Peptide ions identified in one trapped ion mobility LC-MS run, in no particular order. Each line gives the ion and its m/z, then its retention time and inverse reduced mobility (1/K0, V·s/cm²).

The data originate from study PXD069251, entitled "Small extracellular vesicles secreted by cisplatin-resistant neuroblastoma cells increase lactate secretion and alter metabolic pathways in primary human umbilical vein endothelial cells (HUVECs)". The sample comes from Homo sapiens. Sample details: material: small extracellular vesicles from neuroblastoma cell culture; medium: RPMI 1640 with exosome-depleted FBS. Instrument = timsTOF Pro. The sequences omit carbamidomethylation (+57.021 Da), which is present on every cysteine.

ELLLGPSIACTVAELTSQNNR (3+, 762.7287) RT 56.9 min; 1/K0 = 0.964
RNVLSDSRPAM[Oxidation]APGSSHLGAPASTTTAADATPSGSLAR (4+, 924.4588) RT 22.5 min; 1/K0 = 1.155
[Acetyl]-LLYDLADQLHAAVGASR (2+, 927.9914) RT 52.4 min; 1/K0 = 1.151
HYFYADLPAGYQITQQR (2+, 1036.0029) RT 34.5 min; 1/K0 = 1.181
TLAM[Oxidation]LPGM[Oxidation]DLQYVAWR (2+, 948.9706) RT 44.7 min; 1/K0 = 1.141
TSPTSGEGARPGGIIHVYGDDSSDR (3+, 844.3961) RT 21.0 min; 1/K0 = 0.979
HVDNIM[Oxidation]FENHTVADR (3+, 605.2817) RT 16.5 min; 1/K0 = 0.898
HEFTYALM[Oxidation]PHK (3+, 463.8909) RT 16.4 min; 1/K0 = 0.790
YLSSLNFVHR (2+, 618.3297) RT 27.1 min; 1/K0 = 0.970
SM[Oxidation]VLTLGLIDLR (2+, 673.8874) RT 48.8 min; 1/K0 = 0.989
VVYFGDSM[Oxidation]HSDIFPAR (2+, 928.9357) RT 32.5 min; 1/K0 = 1.160
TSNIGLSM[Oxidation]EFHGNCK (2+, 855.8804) RT 18.4 min; 1/K0 = 1.111
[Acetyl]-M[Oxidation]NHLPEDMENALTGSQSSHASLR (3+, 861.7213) RT 33.6 min; 1/K0 = 1.116
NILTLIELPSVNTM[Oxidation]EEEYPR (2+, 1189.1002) RT 53.5 min; 1/K0 = 1.275
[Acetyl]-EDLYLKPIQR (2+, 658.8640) RT 30.1 min; 1/K0 = 0.973
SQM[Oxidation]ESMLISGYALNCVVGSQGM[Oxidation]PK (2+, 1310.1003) RT 42.6 min; 1/K0 = 1.292
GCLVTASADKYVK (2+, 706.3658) RT 19.9 min; 1/K0 = 1.057
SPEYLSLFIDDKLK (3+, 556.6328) RT 43.9 min; 1/K0 = 0.864
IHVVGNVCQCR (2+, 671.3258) RT 13.2 min; 1/K0 = 0.944
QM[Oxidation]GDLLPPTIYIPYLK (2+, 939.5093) RT 53.4 min; 1/K0 = 1.140
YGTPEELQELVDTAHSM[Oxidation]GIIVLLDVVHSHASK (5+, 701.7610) RT 56.0 min; 1/K0 = 0.929
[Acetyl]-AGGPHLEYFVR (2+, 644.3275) RT 28.9 min; 1/K0 = 0.971
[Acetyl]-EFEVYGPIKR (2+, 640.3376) RT 30.8 min; 1/K0 = 0.939
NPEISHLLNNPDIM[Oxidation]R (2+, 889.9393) RT 29.2 min; 1/K0 = 1.123
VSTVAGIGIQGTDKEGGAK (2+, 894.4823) RT 19.8 min; 1/K0 = 1.199
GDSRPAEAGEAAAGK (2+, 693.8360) RT 9.1 min; 1/K0 = 0.965